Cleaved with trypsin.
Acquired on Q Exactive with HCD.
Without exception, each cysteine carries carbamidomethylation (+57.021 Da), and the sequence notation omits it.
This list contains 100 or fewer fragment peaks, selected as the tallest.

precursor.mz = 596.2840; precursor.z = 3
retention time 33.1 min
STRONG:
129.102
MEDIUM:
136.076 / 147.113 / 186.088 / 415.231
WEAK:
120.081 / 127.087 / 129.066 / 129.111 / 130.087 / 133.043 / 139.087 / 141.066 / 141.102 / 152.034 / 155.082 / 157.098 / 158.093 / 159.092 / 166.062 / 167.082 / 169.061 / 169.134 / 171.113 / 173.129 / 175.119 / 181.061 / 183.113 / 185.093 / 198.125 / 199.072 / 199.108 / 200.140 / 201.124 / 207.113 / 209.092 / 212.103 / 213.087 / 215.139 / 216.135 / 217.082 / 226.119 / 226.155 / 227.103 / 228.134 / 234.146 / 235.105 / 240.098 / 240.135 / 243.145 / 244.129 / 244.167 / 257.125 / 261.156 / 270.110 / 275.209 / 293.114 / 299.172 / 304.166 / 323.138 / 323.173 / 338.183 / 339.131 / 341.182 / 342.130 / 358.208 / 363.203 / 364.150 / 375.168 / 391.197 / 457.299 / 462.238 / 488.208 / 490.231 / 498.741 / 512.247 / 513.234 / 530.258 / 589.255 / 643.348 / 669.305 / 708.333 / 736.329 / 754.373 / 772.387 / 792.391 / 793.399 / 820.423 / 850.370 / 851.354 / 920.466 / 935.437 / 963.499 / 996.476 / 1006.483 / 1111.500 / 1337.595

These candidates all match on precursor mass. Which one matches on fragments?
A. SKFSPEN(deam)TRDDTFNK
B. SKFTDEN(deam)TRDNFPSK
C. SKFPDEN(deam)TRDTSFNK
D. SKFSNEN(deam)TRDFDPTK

Answer A: SKFSPEN(deam)TRDDTFNK. Number of matched b and y ions: 9 for A, 5 for B, 4 for C and 5 for D.

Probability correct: 90%
Annotated peaks:
| m/z | ion |
|---|---|
| 147.113 | y1 +K |
| 261.156 | y2 +N |
| 996.476 | y8 |
| 498.741 | y8^2 |
| 1111.500 | y9 +N(deam) |
| 1337.595 | y11 +PE |
| 669.305 | y11^2 |
| 216.135 | b2 +SK |
| 363.203 | b3 +F |
| 129.102 | y1-H2O |
| 130.087 | y1-NH3 |
| 243.145 | y2-H2O |
| 244.129 | y2-NH3 |
| 391.197 | y3-NH3 |
| 490.231 | y8-NH3^2 |
| 198.125 | b2-H2O |
| 199.108 | b2-NH3 |
| 530.258 | b5-NH3 |
| 342.130 | int(PEN(deam)) |
| 364.150 | int(DTF) |
| 488.208 | int(N(deam)TRD) |
| 120.081 | F immonium |